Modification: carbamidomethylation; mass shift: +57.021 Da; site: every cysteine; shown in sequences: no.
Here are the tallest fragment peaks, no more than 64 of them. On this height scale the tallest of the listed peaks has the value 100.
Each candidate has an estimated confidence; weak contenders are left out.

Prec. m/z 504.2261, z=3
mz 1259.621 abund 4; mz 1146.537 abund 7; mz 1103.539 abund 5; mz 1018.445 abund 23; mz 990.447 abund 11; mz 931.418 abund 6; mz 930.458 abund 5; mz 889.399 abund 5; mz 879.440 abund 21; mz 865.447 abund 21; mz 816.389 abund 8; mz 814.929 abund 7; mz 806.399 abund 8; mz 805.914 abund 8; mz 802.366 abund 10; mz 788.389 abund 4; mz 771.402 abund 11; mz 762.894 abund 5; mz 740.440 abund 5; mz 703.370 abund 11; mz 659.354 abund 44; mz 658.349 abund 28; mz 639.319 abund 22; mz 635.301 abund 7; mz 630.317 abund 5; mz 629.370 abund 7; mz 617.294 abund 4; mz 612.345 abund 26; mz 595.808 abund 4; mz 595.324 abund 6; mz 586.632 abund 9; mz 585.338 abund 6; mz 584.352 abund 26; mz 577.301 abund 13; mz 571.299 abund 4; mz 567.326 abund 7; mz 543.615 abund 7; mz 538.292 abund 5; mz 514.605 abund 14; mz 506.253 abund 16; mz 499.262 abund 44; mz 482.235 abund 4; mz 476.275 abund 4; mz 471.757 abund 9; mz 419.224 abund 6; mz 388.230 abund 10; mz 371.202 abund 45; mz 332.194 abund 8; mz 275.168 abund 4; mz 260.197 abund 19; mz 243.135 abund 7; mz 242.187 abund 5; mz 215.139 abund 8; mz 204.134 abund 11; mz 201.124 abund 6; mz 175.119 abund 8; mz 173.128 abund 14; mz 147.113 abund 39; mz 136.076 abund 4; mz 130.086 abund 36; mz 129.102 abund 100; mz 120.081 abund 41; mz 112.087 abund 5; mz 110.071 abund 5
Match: LEGGQEDFESSGAGK - 99%
Modified residues: none
Mass error: -1.2 ppm
Matched intensity: 32%
Backbone bonds with an ion: 8 of 14
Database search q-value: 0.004
Source protein: Keratin, type I cytoskeletal 9 (KRT9, P35527)
Protein positions: 458-472
Protein's organism: Homo sapiens
Specificity: one end was not made by the enzyme
Residues whose order the peaks leave open: L1-E2, G3-F8
Assigned peaks:
120.081 F immonium
129.102 y1-H2O
130.086 y1-NH3
147.113 y1
204.134 y2
215.139 a2
243.135 b2
275.168 y3
332.194 y4
419.224 y5
506.253 y6
617.294 y7-H2O
635.301 y7

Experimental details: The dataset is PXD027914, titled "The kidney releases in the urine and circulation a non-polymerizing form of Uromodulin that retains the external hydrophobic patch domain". Species: Homo sapiens. The sample: material: urine; method: Orbitrap Exploris 480, FAIMS 3 compensation voltages, 180 min gradient. The digesting enzyme was trypsin. Fragmentation type: HCD.